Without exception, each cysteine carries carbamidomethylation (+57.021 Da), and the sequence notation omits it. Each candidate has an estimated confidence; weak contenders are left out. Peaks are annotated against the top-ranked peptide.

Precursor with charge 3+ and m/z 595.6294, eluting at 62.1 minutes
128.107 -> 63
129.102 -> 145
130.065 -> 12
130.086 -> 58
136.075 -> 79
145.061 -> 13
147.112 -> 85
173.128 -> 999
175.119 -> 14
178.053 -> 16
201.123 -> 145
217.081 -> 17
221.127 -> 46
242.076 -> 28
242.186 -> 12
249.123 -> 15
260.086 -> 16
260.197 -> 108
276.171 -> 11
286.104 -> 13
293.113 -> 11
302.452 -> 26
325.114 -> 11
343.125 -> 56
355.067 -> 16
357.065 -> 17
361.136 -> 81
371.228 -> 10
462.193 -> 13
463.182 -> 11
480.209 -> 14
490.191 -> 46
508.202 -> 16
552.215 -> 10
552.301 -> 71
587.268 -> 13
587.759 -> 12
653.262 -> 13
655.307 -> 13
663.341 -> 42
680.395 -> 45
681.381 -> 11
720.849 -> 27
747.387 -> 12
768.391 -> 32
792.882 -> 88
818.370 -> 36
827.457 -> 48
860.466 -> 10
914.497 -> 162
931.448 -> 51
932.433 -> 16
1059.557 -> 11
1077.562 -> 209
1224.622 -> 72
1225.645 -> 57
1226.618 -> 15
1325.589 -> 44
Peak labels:
| m/z | ion |
|---|---|
| 147.11 | y1 +K |
| 260.20 | y2 +I |
| 552.30 | y4 +YE |
| 680.40 | y5 +K |
| 827.46 | y6 +F |
| 914.50 | y7 +S |
| 1077.56 | y8 +Y |
| 1224.62 | y9 +F |
| 663.34 | y10²⁺ +T |
| 720.85 | y11²⁺ +D |
| 792.88 | y13²⁺ +GS |
| 201.12 | b2 +TV |
| 129.10 | y1-H2O |
| 130.09 | y1-NH3 |
| 242.19 | y2-H2O |
| 371.23 | y3-H2O |
| 1059.56 | y8-H2O |
| 173.13 | a2 |
| 145.06 | internal-GS |
| 217.08 | internal-DT |
| 221.13 | internal-TF-CO |
| 242.08 | internal-GSD-H2O |
| 249.12 | internal-TF |
| 260.09 | internal-GSD |
| 276.17 | internal-FK |
| 293.11 | internal-YE |
| 361.14 | internal-GSDT |
| 136.08 | immonium Y |
Proposed sequence: TVGSDTFYSFKYEIK
How sure: 0.99
Modified residues: none
Elemental formula: C84H121N17O26
Monoisotopic mass: 1783.8669 Da
Precursor mass error: -0.3 ppm
Explained intensity: 79%
Bond coverage: 11 of 14
From protein: Kininogen-1 (KNG1, P01042)
Species: Homo sapiens
Precursor neutral mass: 1783.866 Da
Order not fixed by the main ion series: T1-V2, G3-S4, Y12-E13

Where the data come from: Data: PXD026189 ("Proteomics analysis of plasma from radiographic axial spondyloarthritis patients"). The specimen is from Homo sapiens. The sample: material: depleted plasma; time: baseline; treatment: none (pre-treatment); clinical group: axial spondyloarthritis, responder. Protein cleavage by trypsin. The experiment used Q Exactive HF as its mass spectrometer.